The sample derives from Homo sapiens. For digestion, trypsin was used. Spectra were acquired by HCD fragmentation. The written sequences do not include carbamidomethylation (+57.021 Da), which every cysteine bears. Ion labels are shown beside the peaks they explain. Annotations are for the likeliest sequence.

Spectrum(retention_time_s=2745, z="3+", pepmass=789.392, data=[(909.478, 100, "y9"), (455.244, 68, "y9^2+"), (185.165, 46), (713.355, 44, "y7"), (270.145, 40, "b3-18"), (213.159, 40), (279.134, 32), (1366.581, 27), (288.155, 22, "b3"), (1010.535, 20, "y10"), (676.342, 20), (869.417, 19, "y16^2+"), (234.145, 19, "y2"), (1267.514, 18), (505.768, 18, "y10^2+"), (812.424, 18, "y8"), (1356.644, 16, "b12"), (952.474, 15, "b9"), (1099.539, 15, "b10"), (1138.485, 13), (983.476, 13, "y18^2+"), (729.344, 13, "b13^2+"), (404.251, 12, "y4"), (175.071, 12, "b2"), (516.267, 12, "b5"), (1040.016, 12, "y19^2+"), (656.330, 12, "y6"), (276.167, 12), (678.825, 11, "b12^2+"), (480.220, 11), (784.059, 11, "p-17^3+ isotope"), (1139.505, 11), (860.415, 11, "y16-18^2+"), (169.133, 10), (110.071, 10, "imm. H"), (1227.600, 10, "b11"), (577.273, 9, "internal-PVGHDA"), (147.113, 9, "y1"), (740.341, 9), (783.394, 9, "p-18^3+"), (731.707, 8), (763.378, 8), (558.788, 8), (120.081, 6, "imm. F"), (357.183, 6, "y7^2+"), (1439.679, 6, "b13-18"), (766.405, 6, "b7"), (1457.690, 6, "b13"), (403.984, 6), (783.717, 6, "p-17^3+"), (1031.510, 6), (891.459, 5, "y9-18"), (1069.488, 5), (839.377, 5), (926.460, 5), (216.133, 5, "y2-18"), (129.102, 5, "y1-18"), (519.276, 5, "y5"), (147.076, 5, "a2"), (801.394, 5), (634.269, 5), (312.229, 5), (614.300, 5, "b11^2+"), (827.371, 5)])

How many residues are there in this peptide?
22 residues.

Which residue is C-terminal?
It is lysine (K).

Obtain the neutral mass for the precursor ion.
Multiplying (m/z − 1.00728) by 3 gives a neutral mass of 2365.154 Da.

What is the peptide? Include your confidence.
SSLLDIHGEFQETPVGHDAVSK 99%

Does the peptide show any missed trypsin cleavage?
No.

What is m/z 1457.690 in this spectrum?
The peak at m/z 1457.690 comes from b13, that is, the first 13 residues (SSLLDIHGEFQET), charge 1+.

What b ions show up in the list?
b2, b3, b5, b7, b9, b10, b11, b12 and b13.